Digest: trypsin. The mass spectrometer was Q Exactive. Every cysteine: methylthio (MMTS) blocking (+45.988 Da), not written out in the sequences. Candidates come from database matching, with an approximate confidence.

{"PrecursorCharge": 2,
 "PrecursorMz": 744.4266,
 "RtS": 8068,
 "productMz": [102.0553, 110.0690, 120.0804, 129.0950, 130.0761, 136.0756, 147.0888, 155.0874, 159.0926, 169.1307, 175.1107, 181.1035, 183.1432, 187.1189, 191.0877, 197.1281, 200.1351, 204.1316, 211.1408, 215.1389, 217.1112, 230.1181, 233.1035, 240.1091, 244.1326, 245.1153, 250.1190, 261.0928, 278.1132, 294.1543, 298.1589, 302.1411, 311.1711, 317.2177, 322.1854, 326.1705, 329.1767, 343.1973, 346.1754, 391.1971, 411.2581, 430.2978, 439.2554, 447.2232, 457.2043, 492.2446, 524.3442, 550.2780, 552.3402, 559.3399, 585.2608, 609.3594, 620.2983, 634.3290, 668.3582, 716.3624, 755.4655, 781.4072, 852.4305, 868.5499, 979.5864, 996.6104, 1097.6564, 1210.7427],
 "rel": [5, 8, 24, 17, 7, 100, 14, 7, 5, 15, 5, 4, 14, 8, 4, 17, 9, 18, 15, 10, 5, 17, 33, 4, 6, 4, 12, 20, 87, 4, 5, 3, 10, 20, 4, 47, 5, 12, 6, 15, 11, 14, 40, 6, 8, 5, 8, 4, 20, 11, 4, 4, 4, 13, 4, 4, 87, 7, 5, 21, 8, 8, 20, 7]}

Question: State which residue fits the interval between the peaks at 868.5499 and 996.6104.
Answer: Delta = 128.0605; match: glutamine (Q) (residue mass 128.0586).

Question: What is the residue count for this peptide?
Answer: Its length is 13 residues.

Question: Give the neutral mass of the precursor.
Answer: Subtract 1.00728 from the m/z and multiply the result by 2: 1486.839 Da.

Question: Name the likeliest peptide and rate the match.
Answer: YNLTQIPVEILGK - 0.99

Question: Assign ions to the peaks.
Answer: [(204.13, "y2"), (317.22, "y3"), (430.30, "y4"), (559.34, "y5"), (755.47, "y7"), (868.55, "y8"), (996.61, "y9"), (1097.66, "y10"), (1210.74, "y11"), (278.11, "b2"), (391.20, "b3"), (492.24, "b4"), (620.30, "b5"), (979.59, "y9-NH3"), (716.36, "b6-NH3"), (250.12, "a2"), (197.13, "int PV"), (215.14, "int LT"), (326.17, "int PVE"), (343.20, "int LTQ"), (439.26, "int IPVE"), (552.34, "int PVEIL"), (609.36, "int PVEILG"), (102.06, "Imm-E"), (136.08, "Imm-Y")]